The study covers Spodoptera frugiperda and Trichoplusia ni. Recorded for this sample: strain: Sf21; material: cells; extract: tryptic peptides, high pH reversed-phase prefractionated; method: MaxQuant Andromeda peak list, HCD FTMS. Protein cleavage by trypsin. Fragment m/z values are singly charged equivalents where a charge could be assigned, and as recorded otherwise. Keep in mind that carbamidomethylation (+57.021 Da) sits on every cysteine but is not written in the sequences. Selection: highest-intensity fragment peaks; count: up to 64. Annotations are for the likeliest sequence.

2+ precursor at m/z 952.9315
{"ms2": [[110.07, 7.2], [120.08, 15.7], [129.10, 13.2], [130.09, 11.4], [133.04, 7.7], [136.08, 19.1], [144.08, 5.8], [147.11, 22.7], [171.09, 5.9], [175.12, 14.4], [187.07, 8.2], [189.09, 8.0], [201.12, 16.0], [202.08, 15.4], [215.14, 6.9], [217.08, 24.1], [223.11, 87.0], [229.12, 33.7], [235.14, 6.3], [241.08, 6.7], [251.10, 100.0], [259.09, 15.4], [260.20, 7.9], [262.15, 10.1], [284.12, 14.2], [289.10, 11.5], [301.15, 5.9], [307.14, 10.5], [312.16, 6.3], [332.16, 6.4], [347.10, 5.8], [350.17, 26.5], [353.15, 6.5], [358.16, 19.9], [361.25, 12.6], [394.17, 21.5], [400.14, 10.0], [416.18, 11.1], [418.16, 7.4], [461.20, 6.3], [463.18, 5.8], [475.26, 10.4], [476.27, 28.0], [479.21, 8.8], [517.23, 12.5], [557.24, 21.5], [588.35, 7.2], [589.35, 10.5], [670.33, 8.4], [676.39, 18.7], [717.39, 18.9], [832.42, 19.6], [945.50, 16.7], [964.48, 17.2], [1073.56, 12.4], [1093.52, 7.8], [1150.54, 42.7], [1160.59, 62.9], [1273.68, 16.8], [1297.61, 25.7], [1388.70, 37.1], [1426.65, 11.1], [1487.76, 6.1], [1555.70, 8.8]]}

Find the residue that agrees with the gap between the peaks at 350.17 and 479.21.
A residue mass of 129.04, that of glutamate (E), matches the observed gap of 129.04.

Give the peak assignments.
y1 (147.11); y2 (260.20); y3 (361.25); y4 (476.27); y5 (589.35); y6 (676.39); y8 (964.48); y9 (1093.52); y10 (1150.54); y11 (1297.61); y12 (1426.65); y13 (1555.70); b2 (251.10); b3 (350.17); b4 (479.21); y1-H2O (129.10); y1-NH3 (130.09); b3-H2O (332.16); b4-H2O (461.20); a2 (223.11); internal GE (187.07); internal DT-CO (189.09); internal SI (201.12); internal TI (215.14); internal DT (217.08); internal VE (229.12); internal EE-H2O (241.08); internal EE (259.09); internal CQ (289.10); internal GEC (347.10); internal VEE (358.16); internal EEFG (463.18); immonium F (120.08); immonium C(cam) (133.04); immonium Y (136.08)

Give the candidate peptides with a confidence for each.
SYVEEFGECQSIDTIK - almost certain, 99%

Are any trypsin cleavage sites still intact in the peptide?
The peptide contains none.

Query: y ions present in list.
y1, y2, y3, y4, y5, y6, y8, y9, y10, y11, y12 and y13.

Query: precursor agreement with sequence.
Calculation gives m/z 952.9328, hence an error of -1.3 ppm.

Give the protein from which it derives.
All trans-polyprenyl-diphosphate synthase PDSS2-like (LOC126910926, A0A9R0EVX3, Spodoptera frugiperda), residues 378 to 393 (other genes whose proteins hold it: 1).